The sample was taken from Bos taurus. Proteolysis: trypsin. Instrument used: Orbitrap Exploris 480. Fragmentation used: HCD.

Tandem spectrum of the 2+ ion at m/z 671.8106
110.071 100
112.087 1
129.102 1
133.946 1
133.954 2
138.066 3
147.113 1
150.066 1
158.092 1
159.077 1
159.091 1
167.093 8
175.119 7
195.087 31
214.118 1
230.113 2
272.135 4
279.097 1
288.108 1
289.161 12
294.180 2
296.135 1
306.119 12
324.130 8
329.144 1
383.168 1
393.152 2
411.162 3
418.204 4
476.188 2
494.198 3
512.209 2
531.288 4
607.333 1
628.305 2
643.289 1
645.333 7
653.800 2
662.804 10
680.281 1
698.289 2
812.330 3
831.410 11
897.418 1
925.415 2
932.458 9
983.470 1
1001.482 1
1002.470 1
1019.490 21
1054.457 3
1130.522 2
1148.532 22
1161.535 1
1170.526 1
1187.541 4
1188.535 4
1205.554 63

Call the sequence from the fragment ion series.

With a charge of 2+, the precursor at m/z 671.8106 amounts to 1341.607 Da as a neutral molecule.

In the y series, reading runs from the C-terminus and begins at water plus a proton (19.018):
y1 175.119: +156.101 = R
y2 289.161: +114.042 = N
y3 418.204: +129.043 = E
y4 531.288: +113.084 = L/I
y5 645.333: +114.045 = N
y6 831.410: +186.077 = W
y7 932.458: +101.048 = T
y8 1019.490: +87.032 = S
y9 1148.532: +129.042 = E
y10 1205.554: +57.022 = G
The whole peptide (MH+) lies 137.06 above the last y ion, matching H

Start at 1.007 (a proton) and follow the b series from the N-terminus:
b2 195.087: +194.080 = a gap that may be G + H (this step gives no order)
b3 324.130: +129.043 = E
b4 411.162: +87.032 = S
b5 512.209: +101.047 = T
b6 698.289: +186.080 = W
b7 812.330: +114.041 = N
b8 925.415: +113.085 = L/I
b9 1054.457: +129.042 = E
From the last b ion up to MH+ less water: 270.15 = a gap that may be N + R (this step gives no order)

The matching sequence is HGESTWNLENR, which has a calculated mass of 1341.606 Da. The steps do not tell L from I, so the letters chosen there are not shown by the ladders.

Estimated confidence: high
Interpreted peaks: y1 at 175.119, y2 at 289.161, y3 at 418.204, y4 at 531.288, y5 at 645.333, y6 at 831.410, y7 at 932.458, y8 at 1019.490, y9 at 1148.532, y10 at 1205.554, b2 at 195.087, b3 at 324.130, b4 at 411.162, b5 at 512.209, b6 at 698.289, b7 at 812.330, b8 at 925.415, b9 at 1054.457, y1-NH3 at 158.092, y2-NH3 at 272.135, y5-NH3 at 628.305, y8-H2O at 1001.482, y8-NH3 at 1002.470, y9-H2O at 1130.522, y10-H2O at 1187.541, y10-NH3 at 1188.535, b3-H2O at 306.119, b4-H2O at 393.152, b5-H2O at 494.198, b6-H2O at 680.281, a2 at 167.093, a3 at 296.135, a4 at 383.168, a8 at 897.418, parent-H2O²⁺ at 662.804, H immonium at 110.071, R-NH3 immonium at 112.087, W immonium at 159.091